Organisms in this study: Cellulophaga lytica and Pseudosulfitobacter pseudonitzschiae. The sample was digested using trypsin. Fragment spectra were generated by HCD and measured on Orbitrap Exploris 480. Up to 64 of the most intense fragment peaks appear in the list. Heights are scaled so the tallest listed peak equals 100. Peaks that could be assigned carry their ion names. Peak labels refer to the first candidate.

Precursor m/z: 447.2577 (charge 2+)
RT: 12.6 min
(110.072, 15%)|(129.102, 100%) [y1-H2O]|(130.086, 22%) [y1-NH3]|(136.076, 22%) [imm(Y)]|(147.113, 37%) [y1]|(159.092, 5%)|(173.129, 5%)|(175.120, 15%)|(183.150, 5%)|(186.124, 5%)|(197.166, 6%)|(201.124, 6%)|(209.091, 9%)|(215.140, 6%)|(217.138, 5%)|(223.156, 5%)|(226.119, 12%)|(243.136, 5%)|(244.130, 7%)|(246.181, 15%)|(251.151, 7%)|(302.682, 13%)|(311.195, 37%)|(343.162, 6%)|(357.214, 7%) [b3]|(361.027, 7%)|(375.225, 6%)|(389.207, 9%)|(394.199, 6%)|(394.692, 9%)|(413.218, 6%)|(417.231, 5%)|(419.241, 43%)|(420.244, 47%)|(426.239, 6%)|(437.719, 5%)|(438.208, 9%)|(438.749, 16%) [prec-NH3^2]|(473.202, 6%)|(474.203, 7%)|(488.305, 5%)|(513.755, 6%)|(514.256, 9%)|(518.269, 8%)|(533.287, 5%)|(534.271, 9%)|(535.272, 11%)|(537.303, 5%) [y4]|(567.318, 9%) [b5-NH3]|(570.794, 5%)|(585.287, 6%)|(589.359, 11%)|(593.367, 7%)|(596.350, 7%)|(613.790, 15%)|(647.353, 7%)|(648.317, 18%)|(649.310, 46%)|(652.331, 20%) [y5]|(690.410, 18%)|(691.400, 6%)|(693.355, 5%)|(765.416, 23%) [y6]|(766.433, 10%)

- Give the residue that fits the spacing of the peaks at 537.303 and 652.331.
  Observed difference: 115.028. Matching residue: aspartate (D). Residue mass: 115.027.

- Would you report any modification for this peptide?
  None to report.

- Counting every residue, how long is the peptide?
  7 amino acid residues.

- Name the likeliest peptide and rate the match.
  KIDNLYK (confidence 99%)

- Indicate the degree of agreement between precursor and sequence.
  -1.1 ppm, based on a calculated m/z of 447.2582.

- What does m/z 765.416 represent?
  m/z 765.416 is due to y6, that is, the last 6 residues (IDNLYK), charge 1+.

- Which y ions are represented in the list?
  y1, y4, y5 and y6.

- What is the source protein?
  Nucleotide sugar dehydrogenase (Celly_2638, F0R9W0, Cellulophaga lytica), residues 185 to 191.